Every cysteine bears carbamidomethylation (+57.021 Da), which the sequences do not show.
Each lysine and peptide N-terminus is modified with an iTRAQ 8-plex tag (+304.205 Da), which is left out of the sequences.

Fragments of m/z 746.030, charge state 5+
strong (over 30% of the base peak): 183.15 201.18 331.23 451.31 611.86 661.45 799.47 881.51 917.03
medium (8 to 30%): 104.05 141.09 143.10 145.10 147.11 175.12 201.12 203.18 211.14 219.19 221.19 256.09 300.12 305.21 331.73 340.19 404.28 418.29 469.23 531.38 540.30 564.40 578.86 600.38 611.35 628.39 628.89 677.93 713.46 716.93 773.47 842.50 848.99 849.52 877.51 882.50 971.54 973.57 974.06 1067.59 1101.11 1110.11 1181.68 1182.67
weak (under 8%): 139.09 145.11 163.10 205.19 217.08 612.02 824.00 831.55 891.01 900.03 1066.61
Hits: {"VGEEAKPLLTDAIADSILSETMAVPLK with an M+2 precursor": "99%"}
PTMs: only the fixed ones
Formula: C145[13C]21H283N38[15N]3O51S
Calculated monoisotopic mass: 3723.1148 Da
Share of listed intensity explained: 52%
Bond coverage: 14 of 26
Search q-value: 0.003
Identified fragments:
451.31,y1
564.40,y2
661.45,y3
331.23,y3²⁺
831.55,y5
404.28,b1
611.86,b6²⁺
716.93,b8²⁺
773.47,b9²⁺
824.00,b10²⁺
881.51,b11²⁺
917.03,b12²⁺
973.57,b13²⁺
1066.61,b15²⁺
1110.11,b16²⁺
1101.11,b16-H2O²⁺
183.15,int(PL-CO)
201.12,int(SI)
211.14,int(PL)
217.08,int(TD)
540.30,int(PLLTD)
104.05,immonium M

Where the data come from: The sample under study is from Microcystis aeruginosa. Recorded for this sample: strain: FACHB-905; material: cells; medium: BG-11 with varied phosphorus; time: 7 days; mixed conditions: phosphorus 5.4 mg/L (2 replicates), 0.054 mg/L (3 replicates), 0 mg/L (3 replicates); fraction: SCX fraction 9. Digestion of the proteins employed trypsin. Mass spectrometer Q Exactive HF, fragmentation HCD.